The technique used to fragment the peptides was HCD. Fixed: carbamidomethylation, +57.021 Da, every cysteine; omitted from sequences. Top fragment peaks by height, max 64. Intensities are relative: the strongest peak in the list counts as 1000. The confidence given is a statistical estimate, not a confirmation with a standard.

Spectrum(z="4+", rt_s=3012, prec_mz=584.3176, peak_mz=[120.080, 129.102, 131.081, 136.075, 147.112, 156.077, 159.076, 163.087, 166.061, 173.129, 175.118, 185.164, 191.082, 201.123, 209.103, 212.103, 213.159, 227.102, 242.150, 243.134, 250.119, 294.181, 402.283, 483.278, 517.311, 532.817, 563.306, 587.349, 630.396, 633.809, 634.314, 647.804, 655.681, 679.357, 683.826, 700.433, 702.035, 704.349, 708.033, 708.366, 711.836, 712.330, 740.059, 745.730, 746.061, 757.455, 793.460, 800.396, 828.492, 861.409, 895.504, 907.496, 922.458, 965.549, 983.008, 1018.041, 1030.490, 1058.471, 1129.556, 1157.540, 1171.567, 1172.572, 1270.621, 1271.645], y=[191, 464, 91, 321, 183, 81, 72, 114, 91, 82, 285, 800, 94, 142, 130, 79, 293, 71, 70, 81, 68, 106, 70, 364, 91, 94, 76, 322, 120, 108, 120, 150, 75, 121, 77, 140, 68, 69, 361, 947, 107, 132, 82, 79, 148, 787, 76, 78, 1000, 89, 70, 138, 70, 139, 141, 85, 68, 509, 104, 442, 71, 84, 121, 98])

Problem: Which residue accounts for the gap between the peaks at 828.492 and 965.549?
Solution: Peak-to-peak difference 137.057; matches histidine (H), residue mass 137.059.

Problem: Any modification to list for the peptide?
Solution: No.

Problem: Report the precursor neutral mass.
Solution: Neutral mass: 2333.241 Da; formula: (m/z − 1.00728) × 4.

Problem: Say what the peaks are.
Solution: y1 +R at 175.118 | y5 at 587.349 | y5++ at 294.181 | y6 +L at 700.433 | y7 +G at 757.455 | y8 +A at 828.492 | y9 +H at 965.549 | y9++ at 483.278 | y10++ +V at 532.817 | y19+++ at 708.033 | y20+++ +L at 745.730 | b2 +VL at 213.159 | b11 at 1270.621 | a2 at 185.164 | int. SA-CO at 131.081 | int. SA at 159.076 | int. LS-CO at 173.129 | int. LS at 201.123 | int. HA at 209.103 | int. QL at 242.150 | int. EL at 243.134 | y20+++ iso1 at 746.061

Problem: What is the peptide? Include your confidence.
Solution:
1. VLSAEQLRDEEVHAGLGELLR (99%)

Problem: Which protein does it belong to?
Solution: Serpin H1 (SERPINH1, P50454), residues 96 to 116.

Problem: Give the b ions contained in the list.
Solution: b2 and b11.

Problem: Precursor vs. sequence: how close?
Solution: The m/z calculates to 584.3158, so the error is +3.2 ppm.

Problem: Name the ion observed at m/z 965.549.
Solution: For m/z 965.549, the assignment is y9: the last 9 residues (HAGLGELLR), charge 1+.